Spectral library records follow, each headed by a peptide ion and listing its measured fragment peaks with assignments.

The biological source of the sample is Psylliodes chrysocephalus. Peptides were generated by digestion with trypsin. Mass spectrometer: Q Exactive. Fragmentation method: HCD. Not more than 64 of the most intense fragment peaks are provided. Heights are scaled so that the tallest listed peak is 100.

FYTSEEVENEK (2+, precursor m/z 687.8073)
101.071   2
110.072   2
118.271   2
120.081   52 "imm(F)"
120.091   2
129.102   10 "y1-H2O"
130.086   4 "y1-NH3"
136.076   61 "imm(Y)"
136.088   2
141.102   4
147.113   8 "y1"
156.077   3
161.092   4 "internal TS-CO"
171.076   4 "internal TS-H2O"
175.119   4
189.087   5 "internal TS"
197.128   4
201.123   2
217.082   2 "internal SE"
237.123   4 "internal YT-CO"
244.165   2
258.144   3 "y2-H2O"
265.119   4 "internal YT"
276.154   2 "y2"
283.144   100 "a2"
291.164   3
296.197   6
300.119   2
311.139   35 "b2"
346.125   2 "internal SEE"
373.170   2 "y3-NH3"
390.199   14 "y3"
392.215   11
394.176   2 "b3-H2O"
397.244   3
412.186   6 "b3"
447.174   4 "internal TSEE"
463.198   2
484.207   2
491.283   6
501.233   4 "y4-H2O"
519.241   14 "y4"
523.734   4 "y9-H2O++"
541.300   2
566.353   10
573.800   2
605.262   6 "y10-H2O++"
605.771   3
611.266   5
618.308   11 "y5"
630.805   2
631.321   2
669.387   5
669.804   2
678.805   7 "prec-H2O++"
729.344   2 "y6-H2O"
747.351   13 "y6"
876.398   11 "y7"
961.487   2
963.426   29 "y8"
1046.457   4 "y9-H2O"
1047.445   2 "y9-NH3"
1064.474   54 "y9"
1227.525   6 "y10"
How sure: 0.99

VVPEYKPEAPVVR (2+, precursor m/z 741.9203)
110.071   1
129.102   9
147.112   1
157.133   1
160.703   1
160.720   1
171.149   14 "a2"
175.119   3 "y1"
199.108   4 "internal PE-CO"
199.144   5 "b2"
216.098   1
227.103   19 "internal PE"
244.165   5
247.144   1
292.165   15 "internal YK"
384.223   2 "y7++"
390.165   17 "internal PEY"
448.272   3 "y8++"
457.248   2
458.251   2
470.309   2 "y4"
482.225   1
489.234   1 "internal VPEY"
518.261   14 "internal PEYK"
529.803   7 "y9++"
541.345   6 "y5"
594.327   2 "y10++"
624.841   2
633.846   1 "y11-H2O++"
634.341   1 "y11-NH3++"
642.851   100 "y11++"
670.388   2 "y6"
692.385   6 "y12++"
767.441   56 "y7"
815.394   1
895.534   8 "y8"
947.483   1
1058.597   8 "y9"
1187.640   2 "y10"
1284.696   13 "y11"
How sure: 0.99

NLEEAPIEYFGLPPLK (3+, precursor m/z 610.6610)
129.102   8 "y1-H2O"
130.086   6 "y1-NH3"
136.076   54 "imm(Y)"
147.113   11 "y1"
173.129   5
175.119   3
183.113   11
183.149   15 "internal PI-CO"
200.139   30 "a2"
201.124   4
211.108   12 "b2-NH3"
211.144   11 "internal PI"
219.150   7
228.134   100 "b2"
233.165   9
235.108   6
259.091   3 "internal EE"
261.159   7
263.102   5
283.143   10
296.197   5
305.112   6
308.196   5 "internal LPP"
326.208   11
330.128   6 "internal EEA"
340.187   11 "internal PIE"
341.221   8
357.174   6 "b3"
357.249   10 "y3"
358.214   7
375.206   26
397.182   3
436.290   6 "y4-H2O"
440.244   13
454.302   93 "y4"
477.284   4
486.221   6 "b4"
496.784   3
505.281   5
522.277   9
557.257   16 "b5"
567.387   4 "y5"
574.317   5
624.408   41 "y6"
654.309   9 "b6"
669.343   9
747.485   7
767.392   3 "b7"
771.477   21 "y7"
775.439   5
782.430   6
803.448   3
845.486   4
846.468   11
879.481   56
896.435   10 "b8"
934.541   11 "y8"
958.577   4
959.574   9
992.565   12
1059.495   4 "b9"
1063.590   6 "y9"
1106.613   6
1107.597   4
How sure: 0.99